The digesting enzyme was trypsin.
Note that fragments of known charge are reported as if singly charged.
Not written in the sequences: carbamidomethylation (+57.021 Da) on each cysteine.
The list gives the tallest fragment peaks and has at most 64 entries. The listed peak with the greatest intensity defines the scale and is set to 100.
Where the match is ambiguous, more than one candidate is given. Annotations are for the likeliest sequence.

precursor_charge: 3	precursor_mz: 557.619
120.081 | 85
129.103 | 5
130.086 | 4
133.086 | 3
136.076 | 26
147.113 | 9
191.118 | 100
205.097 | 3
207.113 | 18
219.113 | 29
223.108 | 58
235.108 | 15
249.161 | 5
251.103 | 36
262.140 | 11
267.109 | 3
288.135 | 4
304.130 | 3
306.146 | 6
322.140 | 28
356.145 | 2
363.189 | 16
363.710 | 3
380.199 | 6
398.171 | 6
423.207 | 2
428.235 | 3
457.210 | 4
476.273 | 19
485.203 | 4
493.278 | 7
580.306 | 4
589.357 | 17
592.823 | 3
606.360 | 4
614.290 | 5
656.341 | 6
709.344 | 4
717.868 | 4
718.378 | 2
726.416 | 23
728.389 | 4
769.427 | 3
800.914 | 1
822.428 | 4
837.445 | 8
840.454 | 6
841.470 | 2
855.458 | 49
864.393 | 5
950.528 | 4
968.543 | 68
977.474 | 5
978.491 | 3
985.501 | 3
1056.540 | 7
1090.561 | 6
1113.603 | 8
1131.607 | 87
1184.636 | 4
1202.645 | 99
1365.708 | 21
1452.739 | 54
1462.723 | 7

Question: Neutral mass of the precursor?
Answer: It is 1669.835 Da, since (m/z − 1.00728) × 3 gives that value.

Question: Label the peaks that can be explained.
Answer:
120.081 Imm-F
129.103 y1-H2O+
130.086 y1-NH3+
136.076 Imm-Y
147.113 y1+
191.118 a2+
207.113 int FS-CO
219.113 b2+
223.108 int SY-CO
235.108 int FS
251.103 int SY
262.140 y2+
267.109 int EH
288.135 b3-H2O+
304.130 int SYA-H2O
306.146 b3+
322.140 int SYA
363.189 y3+
363.710 y6++
398.171 int FSY
428.235 y7++
476.273 y4+
485.203 int SYAY
493.278 int LEHL
589.357 y5+
592.823 y10-H2O++
717.868 y12-H2O++
726.416 y6+
837.445 y7-H2O+
855.458 y7+
950.528 y8-H2O+
968.543 y8+
1113.603 y9-H2O+
1131.607 y9+
1184.636 y10-H2O+
1202.645 y10+
1365.708 y11+
1452.739 y12+

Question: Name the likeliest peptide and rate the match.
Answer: AFSYAYLEHLLTDK
Certainty: confident, 99%